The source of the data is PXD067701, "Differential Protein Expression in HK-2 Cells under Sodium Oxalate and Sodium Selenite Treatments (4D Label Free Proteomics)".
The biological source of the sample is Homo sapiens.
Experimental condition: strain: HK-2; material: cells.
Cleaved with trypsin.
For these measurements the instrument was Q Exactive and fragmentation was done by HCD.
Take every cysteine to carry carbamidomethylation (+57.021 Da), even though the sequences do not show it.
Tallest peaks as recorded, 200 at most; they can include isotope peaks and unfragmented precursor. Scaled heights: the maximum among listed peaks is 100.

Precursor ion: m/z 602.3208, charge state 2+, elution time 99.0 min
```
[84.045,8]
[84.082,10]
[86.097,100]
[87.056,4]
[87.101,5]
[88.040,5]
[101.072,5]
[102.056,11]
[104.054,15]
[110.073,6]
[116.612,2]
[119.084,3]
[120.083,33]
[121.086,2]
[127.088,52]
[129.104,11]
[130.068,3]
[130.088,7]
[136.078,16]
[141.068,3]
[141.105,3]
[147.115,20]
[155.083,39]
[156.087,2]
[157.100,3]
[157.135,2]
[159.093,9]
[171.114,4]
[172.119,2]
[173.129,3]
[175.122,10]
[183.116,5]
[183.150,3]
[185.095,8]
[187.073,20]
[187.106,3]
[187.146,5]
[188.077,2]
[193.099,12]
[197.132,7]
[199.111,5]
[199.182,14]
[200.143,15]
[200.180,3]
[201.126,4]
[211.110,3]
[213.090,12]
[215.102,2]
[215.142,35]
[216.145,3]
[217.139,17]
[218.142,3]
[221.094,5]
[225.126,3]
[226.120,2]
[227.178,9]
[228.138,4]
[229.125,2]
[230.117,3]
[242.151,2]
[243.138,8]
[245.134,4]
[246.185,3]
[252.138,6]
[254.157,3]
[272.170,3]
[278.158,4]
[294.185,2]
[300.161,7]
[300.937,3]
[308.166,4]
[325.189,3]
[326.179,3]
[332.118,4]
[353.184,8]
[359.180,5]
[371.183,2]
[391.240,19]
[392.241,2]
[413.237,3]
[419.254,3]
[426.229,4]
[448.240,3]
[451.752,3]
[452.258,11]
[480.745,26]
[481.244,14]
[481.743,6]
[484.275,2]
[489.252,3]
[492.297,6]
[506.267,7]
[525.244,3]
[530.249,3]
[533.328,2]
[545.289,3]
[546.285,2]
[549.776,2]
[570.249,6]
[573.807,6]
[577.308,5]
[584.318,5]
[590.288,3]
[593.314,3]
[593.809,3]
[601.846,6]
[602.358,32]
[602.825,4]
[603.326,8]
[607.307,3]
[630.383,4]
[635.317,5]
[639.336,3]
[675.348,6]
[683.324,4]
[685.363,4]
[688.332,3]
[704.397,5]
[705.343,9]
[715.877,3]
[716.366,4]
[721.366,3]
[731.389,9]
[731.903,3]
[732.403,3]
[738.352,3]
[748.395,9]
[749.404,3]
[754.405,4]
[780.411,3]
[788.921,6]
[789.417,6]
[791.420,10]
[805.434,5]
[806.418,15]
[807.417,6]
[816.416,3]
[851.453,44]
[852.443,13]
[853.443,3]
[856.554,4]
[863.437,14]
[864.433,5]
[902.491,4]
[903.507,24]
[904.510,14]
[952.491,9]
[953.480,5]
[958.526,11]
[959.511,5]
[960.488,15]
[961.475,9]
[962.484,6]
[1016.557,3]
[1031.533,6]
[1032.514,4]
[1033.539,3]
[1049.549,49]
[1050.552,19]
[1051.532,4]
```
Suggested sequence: GPPTPFDFLGR
Assignment confidence: 99%
Mods: none | Calculated mass: 1202.6084 Da | Mass error: +15.5 ppm | Matched intensity: 32% | Backbone bonds with an ion: 7 of 10 | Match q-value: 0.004 | Protein match: RelA-associated inhibitor (PPP1R13L, Q8WUF5) | Residues: 170-180 | Observed mass: 1202.627 Da | Specificity: one end was not made by the enzyme
Fragment annotation:
| m/z | ion |
|---|---|
| 175.122 | y_1 |
| 492.297 | y_4 |
| 754.405 | y_6 |
| 851.453 | y_7 |
| 426.229 | y_7++ |
| 952.491 | y_8 |
| 1049.549 | y_9 |
| 573.807 | y_10++ |
| 155.083 | b_2 |
| 252.138 | b_3 |
| 353.184 | b_4 |
| 1031.533 | y_9-H2O |
| 1032.514 | y_9-NH3 |
| 127.088 | a_2 |
| 325.189 | a_4 |
| 593.314 | p-H2O++ |
| 593.809 | p-NH3++ |
| 86.097 | imm L/I |
| 88.040 | imm D |
| 120.083 | imm F |
| 87.101 | imm L/I M+1 |
| 121.086 | imm F M+1 |
| 156.087 | b_2 M+1 |
| 1050.552 | y_9 M+1 |